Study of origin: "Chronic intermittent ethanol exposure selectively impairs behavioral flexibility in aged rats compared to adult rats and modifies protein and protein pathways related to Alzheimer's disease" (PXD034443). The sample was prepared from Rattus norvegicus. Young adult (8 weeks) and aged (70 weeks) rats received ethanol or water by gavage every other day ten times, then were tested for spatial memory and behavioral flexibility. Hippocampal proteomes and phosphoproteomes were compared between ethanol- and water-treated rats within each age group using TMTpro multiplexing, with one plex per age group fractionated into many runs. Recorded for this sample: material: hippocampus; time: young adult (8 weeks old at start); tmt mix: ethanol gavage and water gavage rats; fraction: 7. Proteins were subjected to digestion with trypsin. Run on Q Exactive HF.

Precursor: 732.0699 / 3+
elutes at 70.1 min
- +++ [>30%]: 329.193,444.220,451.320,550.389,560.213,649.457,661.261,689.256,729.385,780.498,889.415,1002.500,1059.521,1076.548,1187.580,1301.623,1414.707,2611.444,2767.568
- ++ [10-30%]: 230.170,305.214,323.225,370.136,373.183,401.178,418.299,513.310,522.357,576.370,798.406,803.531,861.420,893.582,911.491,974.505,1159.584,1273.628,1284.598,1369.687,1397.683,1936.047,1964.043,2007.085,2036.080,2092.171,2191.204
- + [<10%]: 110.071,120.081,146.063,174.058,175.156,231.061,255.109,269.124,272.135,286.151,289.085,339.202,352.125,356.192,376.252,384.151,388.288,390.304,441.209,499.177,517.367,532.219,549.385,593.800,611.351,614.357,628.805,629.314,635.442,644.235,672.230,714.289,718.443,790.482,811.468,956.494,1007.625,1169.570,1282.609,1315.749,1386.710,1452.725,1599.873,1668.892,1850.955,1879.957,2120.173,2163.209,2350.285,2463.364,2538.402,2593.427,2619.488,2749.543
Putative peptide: [+304.2071]-AHTDC[+57.0215]LGQNLMVVK[+304.2071]
Reliability: confident
Modifications: a TMTpro tag on the N-terminus, carbamidomethylation on C5 and a TMTpro tag on K14; Theoretical neutral mass: 2193.1895 Da; Intensity explained: 42%; Bond coverage: 13 of 13; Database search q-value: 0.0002
Assignments: [(451.320, "y1"), (550.389, "y2"), (649.457, "y3"), (780.498, "y4"), (893.582, "y5"), (1007.625, "y6"), (376.252, "b1"), (513.310, "b2"), (614.357, "b3"), (729.385, "b4"), (889.415, "b5"), (1002.500, "b6"), (1059.521, "b7"), (1187.580, "b8"), (1301.623, "b9"), (1414.707, "b10"), (356.192, "b4-H2O(2+)"), (1169.570, "b8-H2O"), (1284.598, "b9-NH3"), (1397.683, "b10-NH3"), (861.420, "a5"), (974.505, "a6"), (1159.584, "a8"), (1273.628, "a9"), (1386.710, "a10"), (110.071, "imm H"), (305.214, "tag ion")]